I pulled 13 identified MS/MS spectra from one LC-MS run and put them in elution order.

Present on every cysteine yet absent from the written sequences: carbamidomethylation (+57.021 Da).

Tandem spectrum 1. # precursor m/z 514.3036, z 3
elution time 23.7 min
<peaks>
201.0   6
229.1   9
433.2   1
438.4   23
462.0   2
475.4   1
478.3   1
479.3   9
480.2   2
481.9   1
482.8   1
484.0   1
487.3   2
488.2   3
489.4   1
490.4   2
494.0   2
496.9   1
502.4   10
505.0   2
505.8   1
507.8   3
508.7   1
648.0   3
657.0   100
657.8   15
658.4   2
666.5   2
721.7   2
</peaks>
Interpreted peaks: 657.0 -> y12++, 438.4 -> y12+++, 721.7 -> y13++, 229.1 -> b2, 648.0 -> y12-H2O++, 201.0 -> a2
Candidate: VEPVKEVVEVGTKK
Probability: 0.90
Explained intensity: 68%
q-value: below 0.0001

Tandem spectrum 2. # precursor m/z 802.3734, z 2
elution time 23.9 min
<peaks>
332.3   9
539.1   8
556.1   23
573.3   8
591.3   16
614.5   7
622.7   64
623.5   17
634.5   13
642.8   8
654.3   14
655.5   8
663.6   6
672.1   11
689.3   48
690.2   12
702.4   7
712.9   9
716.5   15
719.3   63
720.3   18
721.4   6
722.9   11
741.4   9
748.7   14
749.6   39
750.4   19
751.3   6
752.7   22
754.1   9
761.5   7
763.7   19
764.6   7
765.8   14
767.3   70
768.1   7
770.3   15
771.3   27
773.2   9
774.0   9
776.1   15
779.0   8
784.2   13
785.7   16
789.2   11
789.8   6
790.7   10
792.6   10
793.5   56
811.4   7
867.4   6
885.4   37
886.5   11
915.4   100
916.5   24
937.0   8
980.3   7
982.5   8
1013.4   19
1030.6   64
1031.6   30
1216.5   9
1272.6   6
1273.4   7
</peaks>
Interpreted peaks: 332.3 -> y3, 591.3 -> y5, 719.3 -> y7, 915.4 -> y9, 1030.6 -> y10, 1216.5 -> y12, 767.3 -> y15++, 689.3 -> b7, 885.4 -> b9, 1013.4 -> b11, 1272.6 -> b13, 573.3 -> y5-H2O, 702.4 -> y7-NH3, 867.4 -> b9-H2O, 793.5 -> parent-H2O++, 690.2 -> b7 isotope, 720.3 -> y7 isotope, 886.5 -> b9 isotope, 916.5 -> y9 isotope, 1031.6 -> y10 isotope
Candidate: ANDSSVDPVGACVGQK
Probability: 0.90
Explained intensity: 52%
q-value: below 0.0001
From protein: Transcription termination/antitermination protein NusA (nusA, A0AAC9QXR9)

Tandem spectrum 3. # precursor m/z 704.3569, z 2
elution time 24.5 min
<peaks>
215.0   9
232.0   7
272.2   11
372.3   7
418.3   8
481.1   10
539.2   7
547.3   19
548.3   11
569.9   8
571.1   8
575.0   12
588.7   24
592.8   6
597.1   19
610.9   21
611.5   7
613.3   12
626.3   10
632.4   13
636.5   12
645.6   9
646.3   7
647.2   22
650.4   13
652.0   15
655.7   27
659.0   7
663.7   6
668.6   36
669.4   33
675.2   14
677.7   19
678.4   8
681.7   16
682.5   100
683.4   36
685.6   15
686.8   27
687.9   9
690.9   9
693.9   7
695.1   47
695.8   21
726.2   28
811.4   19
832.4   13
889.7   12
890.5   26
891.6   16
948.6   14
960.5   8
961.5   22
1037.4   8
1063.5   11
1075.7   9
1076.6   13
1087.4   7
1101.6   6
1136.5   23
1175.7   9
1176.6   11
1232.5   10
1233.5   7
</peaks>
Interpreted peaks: 272.2 -> y2, 682.5 -> y6, 811.4 -> y7, 948.6 -> y8, 1063.5 -> y9, 1176.6 -> y10, 588.7 -> y10++, 668.6 -> y11++, 232.0 -> b2, 597.1 -> b5, 726.2 -> b6, 1037.4 -> b9, 1136.5 -> b10, 1233.5 -> b11, 695.1 -> parent-H2O++, 683.4 -> y6 isotope
Candidate: ACIDHEPTIVPR
Probability: 0.99
Explained intensity: 39%
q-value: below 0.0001

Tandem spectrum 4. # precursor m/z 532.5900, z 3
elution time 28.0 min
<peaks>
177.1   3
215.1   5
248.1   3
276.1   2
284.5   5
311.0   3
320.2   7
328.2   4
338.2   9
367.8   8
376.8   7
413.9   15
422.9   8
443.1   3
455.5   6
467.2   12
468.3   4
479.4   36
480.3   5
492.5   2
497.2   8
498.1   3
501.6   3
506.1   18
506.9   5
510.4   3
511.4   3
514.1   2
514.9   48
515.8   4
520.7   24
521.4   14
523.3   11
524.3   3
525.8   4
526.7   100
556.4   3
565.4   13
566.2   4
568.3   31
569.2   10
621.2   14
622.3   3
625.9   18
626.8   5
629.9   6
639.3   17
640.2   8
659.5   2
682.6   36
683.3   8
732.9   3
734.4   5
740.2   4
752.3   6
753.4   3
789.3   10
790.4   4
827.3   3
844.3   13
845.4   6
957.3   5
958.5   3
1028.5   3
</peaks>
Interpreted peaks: 338.2 -> y2, 467.2 -> y3, 568.3 -> y4, 639.3 -> y5, 752.3 -> y6, 215.1 -> b2, 328.2 -> b3, 443.1 -> b4, 844.3 -> b8, 957.3 -> b9, 479.4 -> b9++, 1028.5 -> b10, 514.9 -> b10++, 565.4 -> b11++, 629.9 -> b12++, 734.4 -> y6-H2O, 625.9 -> y11-H2O++, 827.3 -> b8-NH3, 413.9 -> b8-H2O++, 526.7 -> parent-H2O+++, 468.3 -> y3 isotope, 569.2 -> y4 isotope, 640.2 -> y5 isotope, 753.4 -> y6 isotope, 845.4 -> b8 isotope, 958.5 -> b9 isotope
Candidate: VDIDENSALATEYR
Probability: 0.99
Explained intensity: 60%
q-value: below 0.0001

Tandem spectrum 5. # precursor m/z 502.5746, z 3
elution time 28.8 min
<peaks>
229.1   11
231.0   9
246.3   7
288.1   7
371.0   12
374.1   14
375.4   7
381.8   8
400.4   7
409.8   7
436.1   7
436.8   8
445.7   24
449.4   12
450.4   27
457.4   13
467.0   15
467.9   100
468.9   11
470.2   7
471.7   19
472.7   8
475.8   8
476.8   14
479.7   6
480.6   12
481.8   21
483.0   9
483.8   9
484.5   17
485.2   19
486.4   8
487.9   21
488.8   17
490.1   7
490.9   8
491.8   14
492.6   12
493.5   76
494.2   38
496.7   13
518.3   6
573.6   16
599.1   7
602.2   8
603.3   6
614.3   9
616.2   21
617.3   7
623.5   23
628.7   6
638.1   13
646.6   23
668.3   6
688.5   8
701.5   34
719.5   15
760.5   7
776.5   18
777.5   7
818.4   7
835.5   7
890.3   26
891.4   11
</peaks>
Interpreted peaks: 374.1 -> y3, 616.2 -> y5, 573.6 -> y9++, 638.1 -> y10++, 231.0 -> b2, 602.2 -> b5, 381.8 -> b6++, 890.3 -> b7, 445.7 -> b7++, 229.1 -> y2-NH3, 485.2 -> y4-H2O, 493.5 -> b8-H2O++, 496.7 -> parent-H2O+++, 486.4 -> y4-H2O isotope, 617.3 -> y5 isotope, 891.4 -> b7 isotope
Candidate: MVELECQIEQAR
Probability: 0.90
Explained intensity: 30%
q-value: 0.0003

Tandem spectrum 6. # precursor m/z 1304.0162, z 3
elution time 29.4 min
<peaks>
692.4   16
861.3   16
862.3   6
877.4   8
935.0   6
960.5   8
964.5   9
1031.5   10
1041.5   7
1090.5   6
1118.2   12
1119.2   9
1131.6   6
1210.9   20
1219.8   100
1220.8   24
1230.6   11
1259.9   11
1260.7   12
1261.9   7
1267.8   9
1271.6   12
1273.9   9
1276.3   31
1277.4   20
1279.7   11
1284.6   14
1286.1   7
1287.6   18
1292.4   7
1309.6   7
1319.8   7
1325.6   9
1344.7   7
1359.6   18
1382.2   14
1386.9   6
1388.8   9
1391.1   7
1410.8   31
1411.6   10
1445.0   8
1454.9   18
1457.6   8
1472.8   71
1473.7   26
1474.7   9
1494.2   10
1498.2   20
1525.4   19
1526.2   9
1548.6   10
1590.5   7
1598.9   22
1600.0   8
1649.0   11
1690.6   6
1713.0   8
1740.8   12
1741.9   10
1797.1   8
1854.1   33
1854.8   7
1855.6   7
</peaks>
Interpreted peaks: 861.3 -> y9, 960.5 -> y10, 1031.5 -> y11, 1740.8 -> y18, 935.0 -> y19++, 1219.8 -> y25++, 1276.3 -> y26++, 1325.6 -> y27++, 1410.8 -> y29++, 1498.2 -> y31++, 1548.6 -> y32++, 1598.9 -> y33++, 1713.0 -> y35++, 1090.5 -> b10, 1359.6 -> b13, 1472.8 -> b14, 1525.4 -> b30++, 1690.6 -> b34++, 1854.1 -> b37++, 862.3 -> y9 isotope, 1473.7 -> b14 isotope, 1741.9 -> y18 isotope
Candidate: VKEEEVTTSSGIVLPGSAQEKPQQGTVVAVGSGEIVDGK
Probability: 0.90
Explained intensity: 52%
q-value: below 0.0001
From protein: Co-chaperonin GroES (groES, A0AAC9W3J5)

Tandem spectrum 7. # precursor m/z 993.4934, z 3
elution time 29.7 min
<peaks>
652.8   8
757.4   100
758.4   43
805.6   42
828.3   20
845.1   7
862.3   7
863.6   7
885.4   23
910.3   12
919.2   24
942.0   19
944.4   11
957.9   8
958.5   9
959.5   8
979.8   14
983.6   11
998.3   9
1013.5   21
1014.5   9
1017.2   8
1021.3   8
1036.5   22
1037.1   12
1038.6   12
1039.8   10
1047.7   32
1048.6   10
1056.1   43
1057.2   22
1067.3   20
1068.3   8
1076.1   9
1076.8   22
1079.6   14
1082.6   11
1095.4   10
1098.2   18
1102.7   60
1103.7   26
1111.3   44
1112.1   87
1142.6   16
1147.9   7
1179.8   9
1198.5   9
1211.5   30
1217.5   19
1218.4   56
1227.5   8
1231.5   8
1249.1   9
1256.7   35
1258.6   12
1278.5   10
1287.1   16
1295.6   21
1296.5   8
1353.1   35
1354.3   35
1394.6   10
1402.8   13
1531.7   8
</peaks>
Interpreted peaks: 757.4 -> y7, 828.3 -> y8, 885.4 -> y9, 1013.5 -> y10, 1142.6 -> y11, 1256.7 -> y12, 1079.6 -> b11, 805.6 -> b16++, 862.3 -> b17++, 919.2 -> b18++, 983.6 -> b19++, 1047.7 -> b20++, 1076.1 -> b21++, 1111.3 -> b22++, 1295.6 -> b26++, 1353.1 -> b27++, 1402.8 -> b28++, 1227.5 -> y24-H2O++, 1278.5 -> b13-H2O, 1038.6 -> b20-H2O++, 1102.7 -> b22-H2O++, 758.4 -> y7 isotope, 1014.5 -> y10 isotope
Candidate: IGHAQDIEGGTGCTVIINEQGAPTGLDVR
Probability: 0.90
Explained intensity: 47%
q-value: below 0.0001

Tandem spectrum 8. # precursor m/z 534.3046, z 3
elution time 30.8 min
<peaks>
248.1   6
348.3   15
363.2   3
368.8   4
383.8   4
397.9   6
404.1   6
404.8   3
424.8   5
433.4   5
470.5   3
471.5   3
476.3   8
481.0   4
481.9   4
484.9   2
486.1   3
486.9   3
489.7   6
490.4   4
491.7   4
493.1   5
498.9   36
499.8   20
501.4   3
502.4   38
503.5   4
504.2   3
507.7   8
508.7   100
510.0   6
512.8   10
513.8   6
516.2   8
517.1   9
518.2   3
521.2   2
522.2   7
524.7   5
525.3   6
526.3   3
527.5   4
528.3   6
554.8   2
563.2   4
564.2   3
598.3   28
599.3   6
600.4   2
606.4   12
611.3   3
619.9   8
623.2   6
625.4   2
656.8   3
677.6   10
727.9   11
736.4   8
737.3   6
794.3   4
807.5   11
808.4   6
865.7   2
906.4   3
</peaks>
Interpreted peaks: 248.1 -> y2, 363.2 -> y3, 476.3 -> y4, 623.2 -> y5, 736.4 -> y6, 807.5 -> y7, 906.4 -> y8, 502.4 -> y9++, 598.3 -> b5, 348.3 -> b6++, 865.7 -> b8, 677.6 -> b12++, 606.4 -> y5-NH3, 727.9 -> b13++ or y13-H2O++, 599.3 -> b5 isotope, 808.4 -> y7 isotope
Candidate: KELNIPVALM[Oxidation]LDTK
Probability: 0.99
Explained intensity: 33%
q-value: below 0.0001

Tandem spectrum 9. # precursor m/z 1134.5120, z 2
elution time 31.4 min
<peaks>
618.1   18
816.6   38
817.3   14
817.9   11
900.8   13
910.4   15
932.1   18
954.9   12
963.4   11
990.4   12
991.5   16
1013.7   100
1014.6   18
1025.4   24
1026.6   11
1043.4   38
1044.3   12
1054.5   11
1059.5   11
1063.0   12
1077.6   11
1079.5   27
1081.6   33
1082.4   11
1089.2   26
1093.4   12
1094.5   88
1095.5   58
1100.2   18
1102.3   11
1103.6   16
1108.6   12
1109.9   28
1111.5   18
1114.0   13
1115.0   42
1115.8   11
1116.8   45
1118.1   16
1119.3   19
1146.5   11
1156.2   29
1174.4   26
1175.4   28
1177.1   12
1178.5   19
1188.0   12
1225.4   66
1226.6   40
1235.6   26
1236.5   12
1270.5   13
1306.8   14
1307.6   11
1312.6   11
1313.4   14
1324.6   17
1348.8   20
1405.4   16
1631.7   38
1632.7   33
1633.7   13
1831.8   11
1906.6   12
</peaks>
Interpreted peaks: 1094.5 -> y12, 1225.4 -> y13, 1324.6 -> y14, 1013.7 -> y20++, 1043.4 -> b9, 1174.4 -> b10, 1906.6 -> b18, 1025.4 -> b9-H2O, 1146.5 -> a10, 1026.6 -> b9-H2O isotope, 1044.3 -> b9 isotope, 1095.5 -> y12 isotope, 1226.6 -> y13 isotope
Candidate: EIPETEMNVMPDGSSAAFGTGK
Probability: 0.90
Explained intensity: 35%
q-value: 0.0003

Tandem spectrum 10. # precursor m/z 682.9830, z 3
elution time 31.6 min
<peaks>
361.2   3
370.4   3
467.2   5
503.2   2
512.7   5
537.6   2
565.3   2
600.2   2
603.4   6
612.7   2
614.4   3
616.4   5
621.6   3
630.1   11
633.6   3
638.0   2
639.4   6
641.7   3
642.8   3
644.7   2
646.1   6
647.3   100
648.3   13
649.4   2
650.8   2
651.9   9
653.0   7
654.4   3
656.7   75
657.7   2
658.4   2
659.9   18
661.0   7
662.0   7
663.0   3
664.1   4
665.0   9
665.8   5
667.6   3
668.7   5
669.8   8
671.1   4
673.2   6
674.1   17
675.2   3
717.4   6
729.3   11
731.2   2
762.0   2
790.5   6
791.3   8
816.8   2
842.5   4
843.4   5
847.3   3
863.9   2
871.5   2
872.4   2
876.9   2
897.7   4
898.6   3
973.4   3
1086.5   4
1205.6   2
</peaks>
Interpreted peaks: 467.2 -> y3, 729.3 -> y5, 842.5 -> y6, 973.4 -> y7, 616.4 -> y9++, 1205.6 -> b11, 603.4 -> b11++, 659.9 -> b12++, 872.4 -> b15++
Candidate: GEGKELTTEEMIDFYER
Probability: 0.90
Explained intensity: 12%
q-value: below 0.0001
From protein: Enolase (eno, A0ABT5UN85)

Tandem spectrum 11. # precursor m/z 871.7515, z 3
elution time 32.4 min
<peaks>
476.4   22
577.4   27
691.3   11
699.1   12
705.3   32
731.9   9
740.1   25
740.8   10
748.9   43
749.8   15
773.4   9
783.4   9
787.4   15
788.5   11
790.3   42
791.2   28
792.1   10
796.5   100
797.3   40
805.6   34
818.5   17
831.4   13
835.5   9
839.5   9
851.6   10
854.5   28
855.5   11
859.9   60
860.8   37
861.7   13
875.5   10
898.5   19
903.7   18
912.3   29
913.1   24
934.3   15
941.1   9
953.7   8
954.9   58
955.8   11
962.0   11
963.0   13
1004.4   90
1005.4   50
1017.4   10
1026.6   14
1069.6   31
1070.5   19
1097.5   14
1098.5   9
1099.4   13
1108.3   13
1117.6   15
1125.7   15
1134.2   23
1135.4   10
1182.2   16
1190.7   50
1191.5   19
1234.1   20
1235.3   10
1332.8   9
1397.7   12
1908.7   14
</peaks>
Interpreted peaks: 476.4 -> y4, 577.4 -> y5, 705.3 -> y6, 818.5 -> y7, 875.5 -> y8, 1004.4 -> y9, 1117.6 -> y10, 1332.8 -> y12, 912.3 -> y16++, 962.0 -> y17++, 691.3 -> b6, 790.3 -> b7, 748.9 -> b13++, 805.6 -> b14++, 898.5 -> b16++, 1908.7 -> b17, 954.9 -> b17++, 1069.6 -> b19++, 1134.2 -> b20++, 1190.7 -> b21++, 796.5 -> b14-H2O++, 773.4 -> b7-NH3 or y14-NH3++, 1005.4 -> y9 isotope
Candidate: EAAQYQVDM[Oxidation]TQNTIEGIQTEISK
Probability: 0.99
Explained intensity: 53%
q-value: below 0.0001

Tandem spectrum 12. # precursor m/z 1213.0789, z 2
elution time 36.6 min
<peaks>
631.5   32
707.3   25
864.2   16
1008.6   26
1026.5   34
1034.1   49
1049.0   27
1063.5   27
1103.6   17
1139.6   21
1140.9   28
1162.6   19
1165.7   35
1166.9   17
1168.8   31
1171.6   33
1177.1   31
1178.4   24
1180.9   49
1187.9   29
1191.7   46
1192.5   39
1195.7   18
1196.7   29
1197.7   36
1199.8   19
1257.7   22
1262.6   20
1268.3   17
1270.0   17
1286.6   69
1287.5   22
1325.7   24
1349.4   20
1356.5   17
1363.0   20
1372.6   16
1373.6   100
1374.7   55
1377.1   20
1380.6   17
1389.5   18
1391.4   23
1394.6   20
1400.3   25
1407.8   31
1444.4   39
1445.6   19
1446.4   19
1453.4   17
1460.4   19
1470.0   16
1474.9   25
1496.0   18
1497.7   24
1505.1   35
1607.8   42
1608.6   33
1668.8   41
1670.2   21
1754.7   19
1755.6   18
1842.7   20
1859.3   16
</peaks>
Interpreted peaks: 707.3 -> y6, 1008.6 -> y9, 1171.6 -> y10, 1286.6 -> y11, 1373.6 -> y12, 1607.8 -> y14, 1754.7 -> y15, 1139.6 -> b10, 1287.5 -> y11 isotope, 1374.7 -> y12 isotope, 1608.6 -> y14 isotope, 1755.6 -> y15 isotope
Candidate: LLEEVSFYASDYDADTFVVNK
Probability: 0.90
Explained intensity: 26%
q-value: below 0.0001

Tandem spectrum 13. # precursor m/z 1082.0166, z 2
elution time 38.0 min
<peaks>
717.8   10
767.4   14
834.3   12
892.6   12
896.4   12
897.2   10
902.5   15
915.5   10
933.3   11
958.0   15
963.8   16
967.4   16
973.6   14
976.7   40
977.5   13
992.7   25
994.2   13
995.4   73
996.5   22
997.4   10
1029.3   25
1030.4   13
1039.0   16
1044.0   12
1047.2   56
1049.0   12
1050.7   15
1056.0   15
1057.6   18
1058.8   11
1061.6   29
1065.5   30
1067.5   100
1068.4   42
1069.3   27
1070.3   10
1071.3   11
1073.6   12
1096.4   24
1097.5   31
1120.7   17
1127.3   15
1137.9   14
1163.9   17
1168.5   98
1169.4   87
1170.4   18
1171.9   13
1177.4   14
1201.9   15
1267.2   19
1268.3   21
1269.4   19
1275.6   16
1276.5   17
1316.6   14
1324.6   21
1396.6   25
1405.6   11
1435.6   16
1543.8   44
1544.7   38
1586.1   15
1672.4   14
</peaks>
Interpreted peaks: 1067.5 -> y9, 1168.5 -> y10, 1396.6 -> y12, 1543.8 -> y13, 767.4 -> b6, 896.4 -> b7, 995.4 -> b8, 1096.4 -> b9, 1435.6 -> b12-H2O, 967.4 -> a8, 996.5 -> b8 isotope, 1068.4 -> y9 isotope, 1169.4 -> y10 isotope, 1544.7 -> y13 isotope
Candidate: YVDLEFEVTPEMSFDTIK
Probability: 0.90
Explained intensity: 42%
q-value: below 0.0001

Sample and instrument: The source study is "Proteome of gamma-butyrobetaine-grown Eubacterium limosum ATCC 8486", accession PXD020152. Sample species: Eubacterium limosum. Sample details: strain: ATCC 8486; genome: CP019962.1; material: cells; treatment: gamma-butyrobetaine as growth substrate; dose: 50 mM; medium: defined anaerobic low salt medium. The proteins underwent trypsin digestion. The instrument used was Orbitrap Fusion. Fragment masses are of low resolution, good to about 0.5 m/z.